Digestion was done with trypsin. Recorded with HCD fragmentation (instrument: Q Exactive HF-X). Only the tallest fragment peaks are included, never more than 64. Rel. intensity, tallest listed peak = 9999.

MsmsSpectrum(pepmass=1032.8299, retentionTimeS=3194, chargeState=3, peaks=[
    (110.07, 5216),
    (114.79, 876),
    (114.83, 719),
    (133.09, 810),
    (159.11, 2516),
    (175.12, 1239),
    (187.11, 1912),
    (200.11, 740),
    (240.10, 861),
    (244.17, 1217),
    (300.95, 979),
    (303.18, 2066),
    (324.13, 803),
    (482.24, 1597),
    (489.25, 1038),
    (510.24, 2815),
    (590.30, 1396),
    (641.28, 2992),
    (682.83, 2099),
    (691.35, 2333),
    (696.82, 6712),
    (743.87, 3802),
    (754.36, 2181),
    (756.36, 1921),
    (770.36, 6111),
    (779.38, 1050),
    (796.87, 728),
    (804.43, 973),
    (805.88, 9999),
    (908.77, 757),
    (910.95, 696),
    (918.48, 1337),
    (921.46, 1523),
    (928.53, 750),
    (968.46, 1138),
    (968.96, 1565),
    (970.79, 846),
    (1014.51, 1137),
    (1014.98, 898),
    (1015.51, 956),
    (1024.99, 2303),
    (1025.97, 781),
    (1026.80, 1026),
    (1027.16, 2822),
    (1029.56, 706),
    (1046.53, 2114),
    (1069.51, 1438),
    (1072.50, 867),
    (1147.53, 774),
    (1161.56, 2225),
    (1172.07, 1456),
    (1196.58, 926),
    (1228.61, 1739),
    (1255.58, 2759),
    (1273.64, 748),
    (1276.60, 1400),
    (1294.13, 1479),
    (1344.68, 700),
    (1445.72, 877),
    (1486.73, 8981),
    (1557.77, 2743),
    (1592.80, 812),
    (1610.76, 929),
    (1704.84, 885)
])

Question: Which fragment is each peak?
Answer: 175.12 is y1 +R, 303.18 is y2 +Q, 489.25 is y4 +GE, 590.30 is y5 +T, 691.35 is y6 +T, 804.43 is y7 +L, 918.48 is y8 +N, 1046.53 is y9 +Q, 1161.56 is y10 +D, 1276.60 is y11 +D, 1486.73 is y13 +PL, 743.87 is y13++, 1557.77 is y14 +A, 779.38 is y14++, 1704.84 is y15 +F, 921.46 is y16++ +H, 1172.07 is y21++, 1228.61 is y22++ +L, 1294.13 is y23++ +M, 970.79 is y26+++ +ADH, 187.11 is b2 +SV, 510.24 is b5 +ADH, 641.28 is b6 +M, 754.36 is b7 +L, 1069.51 is b10 +SID, 1255.58 is b12 +AD, 696.82 is b13++ +H, 770.36 is b14++ +F, 1610.76 is b15 +A, 805.88 is b15++, 910.95 is b17++ +PL, 968.46 is b18++ +D, 1025.97 is b19++ +D, 796.87 is b15-H2O++, 159.11 is a2, 482.24 is a5, 1027.16 is precursor-NH3+++, 324.13 is internal-ADH, 110.07 is Imm-H, 968.96 is b18++ iso1

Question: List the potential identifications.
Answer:
- SVADHMLSIDADHFAPLDDQNLTTGEQR (confident)